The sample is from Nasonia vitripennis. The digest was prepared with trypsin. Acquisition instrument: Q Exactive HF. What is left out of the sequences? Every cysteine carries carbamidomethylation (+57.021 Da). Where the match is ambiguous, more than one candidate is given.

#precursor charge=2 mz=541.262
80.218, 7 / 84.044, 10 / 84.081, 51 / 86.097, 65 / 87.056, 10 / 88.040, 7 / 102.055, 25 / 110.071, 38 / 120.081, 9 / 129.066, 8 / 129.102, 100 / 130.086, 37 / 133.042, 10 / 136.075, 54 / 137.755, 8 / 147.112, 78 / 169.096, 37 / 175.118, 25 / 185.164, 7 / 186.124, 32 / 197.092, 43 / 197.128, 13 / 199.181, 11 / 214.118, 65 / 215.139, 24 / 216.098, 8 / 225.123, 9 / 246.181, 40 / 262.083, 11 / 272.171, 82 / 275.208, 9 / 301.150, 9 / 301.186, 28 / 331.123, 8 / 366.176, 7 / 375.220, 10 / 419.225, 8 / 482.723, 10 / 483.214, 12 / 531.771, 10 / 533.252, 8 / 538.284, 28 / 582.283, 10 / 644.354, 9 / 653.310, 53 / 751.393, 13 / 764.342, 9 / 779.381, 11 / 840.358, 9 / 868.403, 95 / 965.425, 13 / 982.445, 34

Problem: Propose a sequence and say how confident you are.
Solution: VNSQDYEVK
Confidence: 99%

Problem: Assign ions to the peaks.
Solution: 84.044 imm. E-H2O, 84.081 imm. K-NH3, 87.056 imm. N, 88.040 imm. D, 102.055 imm. E, 129.102 y1-H2O, 130.086 y1-NH3, 136.075 imm. Y, 147.112 y1, 186.124 a2, 197.092 b2-NH3, 214.118 b2, 216.098 internal SQ, 246.181 y2, 301.150 b3, 331.123 internal SQD, 375.220 y3, 482.723 y8-H2O^2, 483.214 y8-NH3^2, 538.284 y4, 653.310 y5, 764.342 y6-NH3, 868.403 y7, 965.425 y8-NH3, 982.445 y8